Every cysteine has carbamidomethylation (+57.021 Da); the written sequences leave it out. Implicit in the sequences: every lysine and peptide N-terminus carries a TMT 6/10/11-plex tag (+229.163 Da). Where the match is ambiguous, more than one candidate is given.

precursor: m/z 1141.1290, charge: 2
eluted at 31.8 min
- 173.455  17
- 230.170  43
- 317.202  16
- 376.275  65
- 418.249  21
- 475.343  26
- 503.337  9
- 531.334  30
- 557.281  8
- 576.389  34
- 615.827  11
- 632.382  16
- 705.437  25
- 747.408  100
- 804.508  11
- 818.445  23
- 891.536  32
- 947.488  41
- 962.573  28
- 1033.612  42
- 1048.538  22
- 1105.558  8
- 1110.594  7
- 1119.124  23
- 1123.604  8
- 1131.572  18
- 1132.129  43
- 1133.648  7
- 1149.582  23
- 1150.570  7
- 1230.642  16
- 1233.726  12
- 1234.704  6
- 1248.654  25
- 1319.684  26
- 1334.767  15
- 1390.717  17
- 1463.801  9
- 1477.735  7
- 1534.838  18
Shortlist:
#1 STLTDAETTVAASVETVK (99%)
Mods: only the fixed ones
Elemental formula: C92[13C]8H171N21[15N]2O36
Calculated mass: 2280.2466 Da
Cleavages seen: 17 of 17
Order not shown by the fragments: none
Fragment ions:
- 173.455  17 [?]
- 230.170  43 [cleaved tag]
- 317.202  16 [b1+]
- 376.275  65 [y1+]
- 418.249  21 [b2+]
- 475.343  26 [y2+]
- 503.337  9 [a3+]
- 531.334  30 [b3+]
- 557.281  8 [?]
- 576.389  34 [y3+]
- 615.827  11 [?]
- 632.382  16 [b4+]
- 705.437  25 [y4+]
- 747.408  100 [b5+]
- 804.508  11 [y5+]
- 818.445  23 [b6+]
- 891.536  32 [y6+]
- 947.488  41 [b7+]
- 962.573  28 [y7+]
- 1033.612  42 [y8+]
- 1048.538  22 [b8+]
- 1105.558  8 [?]
- 1110.594  7 [?]
- 1119.124  23 [?]
- 1123.604  8 [?]
- 1131.572  18 [b9-H2O+]
- 1132.129  43 [precursor-H2O++]
- 1133.648  7 [?]
- 1149.582  23 [b9+]
- 1150.570  7 [?]
- 1230.642  16 [b10-H2O+]
- 1233.726  12 [y10+]
- 1234.704  6 [?]
- 1248.654  25 [b10+]
- 1319.684  26 [b11+]
- 1334.767  15 [y11+]
- 1390.717  17 [b12+]
- 1463.801  9 [y12+]
- 1477.735  7 [b13+]
- 1534.838  18 [y13+]

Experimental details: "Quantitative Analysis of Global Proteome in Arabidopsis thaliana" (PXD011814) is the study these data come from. The sample was prepared from Arabidopsis thaliana. Conditions of this sample: material: seedling. Enzyme used for proteolysis: trypsin. Fragmentation by HCD; spectra measured on Q Exactive.